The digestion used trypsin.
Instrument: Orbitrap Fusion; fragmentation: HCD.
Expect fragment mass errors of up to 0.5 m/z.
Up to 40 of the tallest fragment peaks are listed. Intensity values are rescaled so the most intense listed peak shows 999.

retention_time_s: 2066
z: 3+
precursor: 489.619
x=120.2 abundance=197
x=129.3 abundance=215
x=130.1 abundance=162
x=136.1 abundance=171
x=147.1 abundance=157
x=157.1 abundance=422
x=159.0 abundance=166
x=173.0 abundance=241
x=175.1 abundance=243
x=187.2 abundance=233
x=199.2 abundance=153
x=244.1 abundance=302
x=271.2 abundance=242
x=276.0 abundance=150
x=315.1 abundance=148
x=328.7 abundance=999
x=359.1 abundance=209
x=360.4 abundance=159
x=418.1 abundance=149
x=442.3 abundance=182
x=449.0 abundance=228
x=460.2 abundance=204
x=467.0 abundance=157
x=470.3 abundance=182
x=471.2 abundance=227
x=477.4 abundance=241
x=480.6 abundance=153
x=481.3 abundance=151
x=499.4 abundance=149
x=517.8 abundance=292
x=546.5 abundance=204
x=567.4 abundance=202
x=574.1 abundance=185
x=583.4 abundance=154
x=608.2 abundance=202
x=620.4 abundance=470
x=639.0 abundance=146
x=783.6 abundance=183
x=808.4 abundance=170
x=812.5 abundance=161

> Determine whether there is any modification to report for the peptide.
Modifications to report: none.

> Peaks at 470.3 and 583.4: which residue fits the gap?
The interval measures 113.1 and matches leucine or isoleucine (L/I), residue mass 113.1.

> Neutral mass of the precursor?
Neutral mass: 1465.835 Da; formula: (m/z − 1.00728) × 3.

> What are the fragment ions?
y1-H2O = 157.1 | y1 = 175.1 | y2-NH3 or y4++ = 271.2 | y5++ = 328.7 | b4 = 470.3 | y8++ = 499.4 | b5 = 583.4 | y10++ = 620.4

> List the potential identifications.
* ARLELVEDRPIR, probability 98%

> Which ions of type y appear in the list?
y1, y5, y8 and y10.

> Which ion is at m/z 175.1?
m/z 175.1 is due to y1, that is, the last residue (R), charge 1+.

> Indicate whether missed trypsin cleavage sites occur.
The chain stayed uncut after R2, which makes 1.

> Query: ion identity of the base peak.
The signal at m/z 328.7 is annotated y5++: the last 5 residues (DRPIR), charge 2+.